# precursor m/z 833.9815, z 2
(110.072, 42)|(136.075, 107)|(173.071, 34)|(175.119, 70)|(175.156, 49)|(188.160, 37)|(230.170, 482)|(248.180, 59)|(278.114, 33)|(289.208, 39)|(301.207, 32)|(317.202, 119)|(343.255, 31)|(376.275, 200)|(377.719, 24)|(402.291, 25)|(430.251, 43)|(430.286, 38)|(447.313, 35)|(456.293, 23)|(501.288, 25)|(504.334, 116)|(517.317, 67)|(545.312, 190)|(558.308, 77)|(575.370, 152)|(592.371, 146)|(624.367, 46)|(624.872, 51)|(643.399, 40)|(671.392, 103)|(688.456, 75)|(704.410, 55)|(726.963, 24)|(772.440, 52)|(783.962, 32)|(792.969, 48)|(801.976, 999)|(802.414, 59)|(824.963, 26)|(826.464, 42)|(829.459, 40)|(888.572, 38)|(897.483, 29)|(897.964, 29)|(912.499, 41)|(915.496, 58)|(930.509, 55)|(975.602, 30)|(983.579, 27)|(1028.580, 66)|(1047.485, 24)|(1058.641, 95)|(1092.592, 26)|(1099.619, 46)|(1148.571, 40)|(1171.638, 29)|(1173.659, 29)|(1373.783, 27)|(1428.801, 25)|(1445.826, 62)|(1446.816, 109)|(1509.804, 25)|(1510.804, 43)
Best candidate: [TMT6plex]-SLDM[Oxidation]SSLIAGAK[TMT6plex] [confident, 99%]
Theoretical neutral mass: 1665.9377 Da; Error: +6.4 ppm; Bonds covered: 10 of 11; From protein: Heat shock protein hsp104 (hsp104, O77222); Observed mass: 1665.948 Da; Peptide ends: one end was not made by the enzyme
Peak labels: 230.170 [intact tag] | 289.208 [a1] | 317.202 [b1] | 376.275 [y1] | 402.291 [a2] | 430.286 [b2] | 447.313 [y2] | 504.334 [y3] | 517.317 [a3] | 545.312 [b3] | 575.370 [y4] | 688.456 [y5] | 801.976 [parent-CH4SO^2+] | 802.414 [b6-CH4SO] | 824.963 [parent-H2O^2+] | 888.572 [y7] | 915.496 [b7-CH4SO] | 975.602 [y8] | 1028.580 [b8-CH4SO] | 1058.641 [y9-CH4SO] | 1099.619 [b9-CH4SO] | 1173.659 [y10-CH4SO]

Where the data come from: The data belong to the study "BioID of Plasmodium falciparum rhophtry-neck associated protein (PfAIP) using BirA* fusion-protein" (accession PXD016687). The specimen is from Plasmodium falciparum. Recorded for this sample: material: schizont-infected erythrocytes; genotype: PfAIP-2xFKBP-GFP with mCherry-FRB-BirA* ligase; extract: streptavidin enrichment of biotinylated proteins; method: TMT labelling, nanoLC-MS/MS Q Exactive Plus, positive DDA; mixed samples: rapalog-treated and untreated. enzyme=trypsin.